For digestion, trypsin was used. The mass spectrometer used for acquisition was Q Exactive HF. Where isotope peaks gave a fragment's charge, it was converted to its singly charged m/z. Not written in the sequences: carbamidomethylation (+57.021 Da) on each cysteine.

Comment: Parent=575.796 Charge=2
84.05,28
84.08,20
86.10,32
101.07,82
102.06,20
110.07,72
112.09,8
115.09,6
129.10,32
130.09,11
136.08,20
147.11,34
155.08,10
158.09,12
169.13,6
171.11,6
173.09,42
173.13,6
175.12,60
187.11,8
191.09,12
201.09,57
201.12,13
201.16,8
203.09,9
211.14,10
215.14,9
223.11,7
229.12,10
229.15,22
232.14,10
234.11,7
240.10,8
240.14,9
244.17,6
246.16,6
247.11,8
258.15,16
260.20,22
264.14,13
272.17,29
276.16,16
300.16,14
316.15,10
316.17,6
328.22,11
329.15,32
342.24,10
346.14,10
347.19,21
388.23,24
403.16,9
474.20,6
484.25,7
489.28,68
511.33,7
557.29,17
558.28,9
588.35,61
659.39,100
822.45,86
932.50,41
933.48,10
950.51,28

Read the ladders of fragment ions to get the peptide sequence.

Precursor m/z = 575.796, charge = 2+, neutral mass = 1149.577 Da.

y ladder from the C-terminus, baseline water + proton = 19.018:
y1 175.12: +156.10 = R
y2 246.16: +71.04 = A
y4 388.23: +142.07 = perhaps A + A
y5 489.28: +101.05 = T
y6 588.35: +99.07 = V
y7 659.39: +71.04 = A
y8 822.45: +163.06 = Y
y9 950.51: +128.06 = Q
From: last y ion; to: whole peptide (MH+); difference: 200.07 = possibly A + E (order not shown)

b series, reading in from the N-terminus, initial value a proton (1.007):
b2 201.09: +200.08 = possibly A + E (order not shown)
b3 329.15: +128.06 = Q

What the steps support is [200.08 Da]QYAVT[142.07 Da]AR; they leave the rest open.

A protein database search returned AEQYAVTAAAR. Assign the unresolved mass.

AE accounts for the 200.08 gap (calc. 200.080).
AA accounts for the 142.07 gap (calc. 142.074).
The whole peptide comes to 1149.578 Da, against 1149.577 measured.

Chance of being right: 0.99
Fragment assignments: 175.12 (y1), 246.16 (y2), 388.23 (y4), 489.28 (y5), 588.35 (y6), 659.39 (y7), 822.45 (y8), 950.51 (y9), 201.09 (b2), 329.15 (b3), 158.09 (y1-NH3), 932.50 (y9-H2O), 933.48 (y9-NH3), 474.20 (b4-H2O), 173.09 (a2), 171.11 (internal-AV), 173.13 (internal-VT-CO), 201.12 (internal-VT), 84.05 (E-H2O immonium), 101.07 (Q immonium), 102.06 (E immonium), 112.09 (R-NH3 immonium), 136.08 (Y immonium)